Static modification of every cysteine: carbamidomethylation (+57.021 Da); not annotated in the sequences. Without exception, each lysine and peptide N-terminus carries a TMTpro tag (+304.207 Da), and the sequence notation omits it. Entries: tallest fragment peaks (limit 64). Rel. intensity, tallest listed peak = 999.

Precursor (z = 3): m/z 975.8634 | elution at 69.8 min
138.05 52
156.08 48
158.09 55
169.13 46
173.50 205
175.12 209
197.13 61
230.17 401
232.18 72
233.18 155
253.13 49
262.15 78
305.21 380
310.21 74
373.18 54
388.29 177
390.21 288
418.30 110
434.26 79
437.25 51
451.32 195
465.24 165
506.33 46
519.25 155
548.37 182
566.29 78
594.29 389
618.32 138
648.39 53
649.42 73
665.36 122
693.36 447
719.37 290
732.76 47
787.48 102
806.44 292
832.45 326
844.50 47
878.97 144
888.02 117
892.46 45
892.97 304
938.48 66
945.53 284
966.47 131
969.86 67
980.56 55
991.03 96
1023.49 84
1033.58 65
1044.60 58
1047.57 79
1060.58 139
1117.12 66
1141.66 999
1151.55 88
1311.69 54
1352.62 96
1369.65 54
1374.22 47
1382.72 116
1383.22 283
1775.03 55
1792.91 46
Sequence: CEVLCGQSNKPVILTVEQSR (high, 99%)
Modifications: only the fixed ones
Elemental formula: C112[13C]14H215N31[15N]4O39S2
Matched intensity: 70%
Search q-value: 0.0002
Protein: Transmembrane 9 superfamily member 4 (Tm9sf4, Q4KLL4)
Protein positions: 100-119
Precursor neutral mass: 2924.568 Da
Order not fixed by the main ion series: none
Ion assignments:
138.05 52 none
156.08 48 none
158.09 55 y1-NH3
169.13 46 int. PV-CO
173.50 205 none
175.12 209 y1
197.13 61 int. PV
230.17 401 none
232.18 72 none
233.18 155 none
253.13 49 none
262.15 78 y2
305.21 380 cleaved tag
310.21 74 int. PVI
373.18 54 y3-NH3
388.29 177 none
390.21 288 y3
418.30 110 none
434.26 79 none
437.25 51 a1
451.32 195 none
465.24 165 b1
506.33 46 none
519.25 155 y4
548.37 182 none
566.29 78 a2
594.29 389 b2
618.32 138 y5
648.39 53 none
649.42 73 none
665.36 122 a3
693.36 447 b3
719.37 290 y6
732.76 47 none
787.48 102 y11++
806.44 292 b4
832.45 326 y7
844.50 47 y12++
878.97 144 none
888.02 117 y13++
892.46 45 none
892.97 304 b10++
938.48 66 a5
945.53 284 y8
966.47 131 b5
969.86 67 precursor-H2O+++
980.56 55 y15++
991.03 96 b12++
1023.49 84 b6
1033.58 65 none
1044.60 58 y9
1047.57 79 b13++
1060.58 139 y16++
1117.12 66 y17++
1141.66 999 y10
1151.55 88 b7
1311.69 54 none
1352.62 96 b9
1369.65 54 none
1374.22 47 none
1382.72 116 none
1383.22 283 none
1775.03 55 y13
1792.91 46 none

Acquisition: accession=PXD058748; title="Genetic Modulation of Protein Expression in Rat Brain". The sample derives from Rattus norvegicus. Recorded for this sample: material: whole brain. Peptides were produced with trypsin as the protease. Spectra were recorded on Orbitrap Fusion using HCD fragmentation.